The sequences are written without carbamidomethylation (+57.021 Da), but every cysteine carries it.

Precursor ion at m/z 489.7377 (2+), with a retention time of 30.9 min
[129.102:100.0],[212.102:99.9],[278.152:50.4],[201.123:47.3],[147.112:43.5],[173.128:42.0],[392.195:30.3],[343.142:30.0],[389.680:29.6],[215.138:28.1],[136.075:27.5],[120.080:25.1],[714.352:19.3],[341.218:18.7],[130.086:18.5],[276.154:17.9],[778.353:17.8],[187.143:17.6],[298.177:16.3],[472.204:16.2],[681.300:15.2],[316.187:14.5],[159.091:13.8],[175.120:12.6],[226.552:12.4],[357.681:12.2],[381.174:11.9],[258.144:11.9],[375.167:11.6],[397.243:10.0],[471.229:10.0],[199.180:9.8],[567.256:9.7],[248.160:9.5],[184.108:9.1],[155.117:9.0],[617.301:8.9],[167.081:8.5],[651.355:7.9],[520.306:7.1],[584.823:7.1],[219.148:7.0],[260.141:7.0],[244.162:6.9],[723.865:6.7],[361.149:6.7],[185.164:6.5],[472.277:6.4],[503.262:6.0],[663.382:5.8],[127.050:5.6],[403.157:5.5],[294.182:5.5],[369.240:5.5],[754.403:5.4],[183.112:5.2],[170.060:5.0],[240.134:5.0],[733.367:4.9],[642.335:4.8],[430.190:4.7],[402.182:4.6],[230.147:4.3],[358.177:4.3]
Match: LSPNWSM(+15.99)K
Match probability: 0.98
Mass error: -3.3 ppm; Bond coverage: 4 of 7; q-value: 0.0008; From protein: GMP synthase [glutamine-hydrolyzing] (guaA, H9UA61); Location: 192-199; Taxon: Fervidobacterium pennivorans; Residues the ladder does not order: L1-S2, W5-M7
Marked peaks:
  129.102 y1-H2O
  130.086 y1-NH3
  147.112 y1
  159.091 imm W
  173.128 a2
  183.112 b2-H2O
  201.123 b2
  230.147 y2-CH4SO
  298.177 b3
  357.681 y6-CH4SO 2+
  389.680 y6 2+
  503.262 y4-CH4SO
  567.256 y4
  617.301 y5-CH4SO
  681.300 y5
  714.352 y6-CH4SO
  778.353 y6

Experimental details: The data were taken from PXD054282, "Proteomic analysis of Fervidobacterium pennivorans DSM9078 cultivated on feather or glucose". In terms of species, the sample is from Fervidobacterium pennivorans DSM 9078. The study asks which enzymes the thermophilic anaerobe Fervidobacterium pennivorans DSM 9078 uses to degrade chicken feather keratin. Cells were grown with feather or glucose as the sole carbon source, and both the cellular proteome and the exoproteome were analysed by label-free shotgun proteomics. The sample: strain: DSM 9078; genome: CP003260. Protease: trypsin. The instrument used was Orbitrap Exploris 480.